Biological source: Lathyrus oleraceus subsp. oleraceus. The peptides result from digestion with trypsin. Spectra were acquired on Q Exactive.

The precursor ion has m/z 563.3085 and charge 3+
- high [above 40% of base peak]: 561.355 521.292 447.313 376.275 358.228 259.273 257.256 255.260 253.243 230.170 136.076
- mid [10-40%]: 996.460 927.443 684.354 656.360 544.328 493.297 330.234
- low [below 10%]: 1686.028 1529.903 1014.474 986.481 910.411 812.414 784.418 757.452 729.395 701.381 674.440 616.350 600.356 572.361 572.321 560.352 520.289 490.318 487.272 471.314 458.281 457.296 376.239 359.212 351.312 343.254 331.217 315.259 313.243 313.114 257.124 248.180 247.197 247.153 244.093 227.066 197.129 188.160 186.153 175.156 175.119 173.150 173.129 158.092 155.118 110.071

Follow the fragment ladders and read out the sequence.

The precursor ion at m/z 563.3085 carries charge 3+, so its neutral mass is 1686.904 Da.

y-ion ladder, read starting at the C-terminus, from H2O plus a proton (19.018):
y1 376.275: +357.257 = K(+229.16)
y2 447.313: +71.038 = A
y3 561.355: +114.042 = N
y4 674.440: +113.085 = L/I
Final y -> MH+: 1013.47 = a gap, not read here

b ladder, starting at 1.007 for a proton, read from the N-terminus:
b1 358.228: +357.221 = Q with the terminal +229.16
b2 521.292: +163.064 = Y
b3 684.354: +163.062 = Y
b4 812.414: +128.060 = Q
b5 927.443: +115.029 = D
b6 1014.474: +87.031 = S

The match is the peptide [TMT6plex]-QYYQDSLNAK[TMT6plex]. Its calculated mass is 1686.898 Da. Caveat: nothing in these steps tells L from I.

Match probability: 0.99
Matched peaks:
| m/z | ion |
|---|---|
| 136.08 | immonium Y |
| 230.17 | tag ion |
| 244.09 | int(QD) |
| 330.23 | a1 |
| 358.23 | b1 |
| 376.28 | y1 |
| 447.31 | y2 |
| 493.30 | a2 |
| 521.29 | b2 |
| 544.33 | y3-NH3 |
| 561.36 | y3 |
| 656.36 | a3 |
| 674.44 | y4 |
| 684.35 | b3 |
| 784.42 | a4 |
| 812.41 | b4 |
| 910.41 | b5-NH3 |
| 927.44 | b5 |
| 986.48 | a6 |
| 996.46 | b6-H2O |
| 1014.47 | b6 |